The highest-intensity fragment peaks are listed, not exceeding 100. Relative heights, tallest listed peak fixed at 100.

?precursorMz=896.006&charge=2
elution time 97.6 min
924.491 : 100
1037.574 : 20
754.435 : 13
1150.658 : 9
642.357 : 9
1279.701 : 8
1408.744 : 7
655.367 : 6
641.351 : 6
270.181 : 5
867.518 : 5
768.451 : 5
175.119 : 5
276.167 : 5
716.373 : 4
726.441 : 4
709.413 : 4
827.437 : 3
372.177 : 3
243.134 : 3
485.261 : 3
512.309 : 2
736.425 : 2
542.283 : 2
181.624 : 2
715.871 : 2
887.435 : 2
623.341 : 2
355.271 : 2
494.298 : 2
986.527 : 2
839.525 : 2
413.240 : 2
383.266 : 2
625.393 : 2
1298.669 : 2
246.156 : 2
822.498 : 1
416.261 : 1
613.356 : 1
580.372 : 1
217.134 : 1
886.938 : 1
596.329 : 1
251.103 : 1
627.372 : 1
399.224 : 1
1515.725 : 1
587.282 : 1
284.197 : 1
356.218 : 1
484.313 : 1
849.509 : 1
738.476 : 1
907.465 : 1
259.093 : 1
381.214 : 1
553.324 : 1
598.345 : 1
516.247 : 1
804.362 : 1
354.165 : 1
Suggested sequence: VGLLEELLPGQPEAVAR
Est. probability: 0.99
Molecular formula: C80H135N21O25 | Monoisotopic mass: 1789.9938 Da | From protein: Glutathione synthetase (Gss, G3HAP7) | Protein's organism: Cricetulus griseus | Residues whose order the peaks leave open: V1-L3, G10-Q11, P12-E13, A14-V15
Ion assignments:
- y_1, 175.119
- y_2, 246.156
- y_4, 416.261
- y_6, 642.357
- y_8, 827.437
- y_9, 924.491
- y_10, 1037.574
- y_11, 1150.658
- y_12, 1279.701
- y_13, 1408.744
- b_3, 270.181
- b_4, 383.266
- b_5, 512.309
- b_6, 641.351
- b_7, 754.435
- b_8, 867.518
- y_9-NH3, 907.465
- b_5-H2O, 494.298
- b_6-H2O, 623.341
- b_7-H2O, 736.425
- b_8-H2O, 849.509
- a_4, 355.271
- a_5, 484.313
- a_6, 613.356
- a_7, 726.441
- a_8, 839.525
- int. LE, 243.134
- int. EE, 259.093
- int. GLL, 284.197
- int. LEE-H2O, 354.165
- int. LLE, 356.218
- int. LEE, 372.177
- int. GLLE, 413.240
- int. LLEE, 485.261

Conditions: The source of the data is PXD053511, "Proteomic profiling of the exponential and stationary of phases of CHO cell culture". Organism of origin: Cricetulus griseus. Sample conditions: strain: CHO-K1GS (non-antibody producing); material: cell pellet; medium: CD FortiCHO with 4 mM L-glutamine; treatment: cycloheximide before harvest; dose: 100 µg/ml for 5 min; time: 96 h (exponential phase). The protein sample was treated with trypsin for digestion. Measured on Orbitrap Eclipse (HCD).